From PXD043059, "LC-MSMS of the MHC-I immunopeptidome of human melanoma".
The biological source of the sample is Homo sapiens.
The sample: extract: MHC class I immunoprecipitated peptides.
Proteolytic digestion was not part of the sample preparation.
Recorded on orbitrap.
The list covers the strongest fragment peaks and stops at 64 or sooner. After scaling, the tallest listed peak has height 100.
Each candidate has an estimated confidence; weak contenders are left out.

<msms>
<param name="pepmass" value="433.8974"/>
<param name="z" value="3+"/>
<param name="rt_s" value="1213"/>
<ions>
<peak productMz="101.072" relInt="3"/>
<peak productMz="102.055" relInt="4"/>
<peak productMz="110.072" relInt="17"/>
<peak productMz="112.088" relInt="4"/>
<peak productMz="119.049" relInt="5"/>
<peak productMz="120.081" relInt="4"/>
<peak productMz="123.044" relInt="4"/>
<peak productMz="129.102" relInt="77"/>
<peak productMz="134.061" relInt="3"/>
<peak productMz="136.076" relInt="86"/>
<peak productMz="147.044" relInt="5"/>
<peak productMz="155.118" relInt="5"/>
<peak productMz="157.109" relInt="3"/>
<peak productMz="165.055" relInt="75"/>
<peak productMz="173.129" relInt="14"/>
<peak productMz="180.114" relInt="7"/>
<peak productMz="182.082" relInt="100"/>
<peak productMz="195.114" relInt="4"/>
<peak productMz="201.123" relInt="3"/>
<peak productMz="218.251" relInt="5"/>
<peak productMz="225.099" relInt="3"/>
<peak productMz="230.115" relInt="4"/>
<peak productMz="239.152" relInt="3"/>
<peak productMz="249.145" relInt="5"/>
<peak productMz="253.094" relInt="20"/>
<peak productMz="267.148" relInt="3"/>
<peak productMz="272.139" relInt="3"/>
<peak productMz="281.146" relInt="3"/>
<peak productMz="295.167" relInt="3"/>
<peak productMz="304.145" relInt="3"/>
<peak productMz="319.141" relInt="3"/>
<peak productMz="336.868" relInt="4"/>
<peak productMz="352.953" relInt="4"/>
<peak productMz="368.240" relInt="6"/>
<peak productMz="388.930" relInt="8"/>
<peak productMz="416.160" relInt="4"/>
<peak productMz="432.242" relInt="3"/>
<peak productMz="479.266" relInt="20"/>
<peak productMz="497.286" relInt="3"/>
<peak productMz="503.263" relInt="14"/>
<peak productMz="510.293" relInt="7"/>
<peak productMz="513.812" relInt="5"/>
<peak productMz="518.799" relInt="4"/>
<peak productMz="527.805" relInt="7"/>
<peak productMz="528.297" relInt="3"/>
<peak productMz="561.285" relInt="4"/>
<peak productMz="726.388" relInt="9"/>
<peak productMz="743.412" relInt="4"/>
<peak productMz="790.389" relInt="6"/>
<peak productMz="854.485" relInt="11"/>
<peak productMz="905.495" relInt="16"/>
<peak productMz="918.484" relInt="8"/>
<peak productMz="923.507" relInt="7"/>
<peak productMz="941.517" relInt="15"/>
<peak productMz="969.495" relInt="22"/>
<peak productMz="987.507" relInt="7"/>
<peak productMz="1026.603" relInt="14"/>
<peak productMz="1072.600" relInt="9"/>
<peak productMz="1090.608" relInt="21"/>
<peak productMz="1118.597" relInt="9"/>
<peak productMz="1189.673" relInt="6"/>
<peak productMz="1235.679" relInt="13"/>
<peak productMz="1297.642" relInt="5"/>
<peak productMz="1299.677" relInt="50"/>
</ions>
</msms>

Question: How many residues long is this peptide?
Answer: A total of 10 residues.

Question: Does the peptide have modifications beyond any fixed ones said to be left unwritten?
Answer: Yes. Reportable: oxidation on M2.

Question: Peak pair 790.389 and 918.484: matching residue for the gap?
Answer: Peak-to-peak difference 128.095; matches lysine (K), residue mass 128.095.

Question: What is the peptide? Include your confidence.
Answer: RM(+15.99)KETQKSIY
Estimated confidence: high

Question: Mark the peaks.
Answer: 182.082 is y1; 136.076 is immonium Y; 1299.677 is parent; 1090.608 is a9; 941.517 is b8-CH4SO; 503.263 is b8++; 854.485 is b7-CH4SO; 726.388 is b6-CH4SO; 1118.597 is b9; 918.484 is b7; 987.507 is b8-H2O; 510.293 is y4; 790.389 is b6; 368.240 is b3-CH4SO; 112.088 is immonium R-NH3; 102.055 is immonium E; 561.285 is b4; 304.145 is b2; 497.286 is b4-CH4SO; 295.167 is y2; 101.072 is immonium Q; 272.139 is b4-H2O++; 432.242 is b3; 281.146 is b4++